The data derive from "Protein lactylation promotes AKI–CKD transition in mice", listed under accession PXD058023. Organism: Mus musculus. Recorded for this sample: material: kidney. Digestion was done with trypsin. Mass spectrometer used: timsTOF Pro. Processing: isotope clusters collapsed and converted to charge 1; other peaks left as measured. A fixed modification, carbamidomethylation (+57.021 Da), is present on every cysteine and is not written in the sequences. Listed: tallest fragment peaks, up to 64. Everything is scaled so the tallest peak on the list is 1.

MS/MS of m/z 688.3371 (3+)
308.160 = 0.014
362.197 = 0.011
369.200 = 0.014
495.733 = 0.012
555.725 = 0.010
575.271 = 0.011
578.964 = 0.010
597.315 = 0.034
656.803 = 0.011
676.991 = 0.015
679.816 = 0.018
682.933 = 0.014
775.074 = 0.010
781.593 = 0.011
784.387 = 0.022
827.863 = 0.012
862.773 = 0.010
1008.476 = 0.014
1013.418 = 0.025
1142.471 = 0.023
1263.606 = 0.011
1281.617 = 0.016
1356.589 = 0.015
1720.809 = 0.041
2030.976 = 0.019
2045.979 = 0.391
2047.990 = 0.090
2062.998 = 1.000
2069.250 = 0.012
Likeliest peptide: QK[hydroxyisobutyryl]LHTDDELNWLDHGR [0.35]
Neutral mass: 2061.989 Da
Ion assignments:
| m/z | ion |
|---|---|
| 369.200 | y3 |
| 575.271 | b9-NH3^2 |
| 597.315 | y5 |
| 1263.606 | b10-NH3 |
| 1720.809 | y14 |
| 2062.998 | precursor |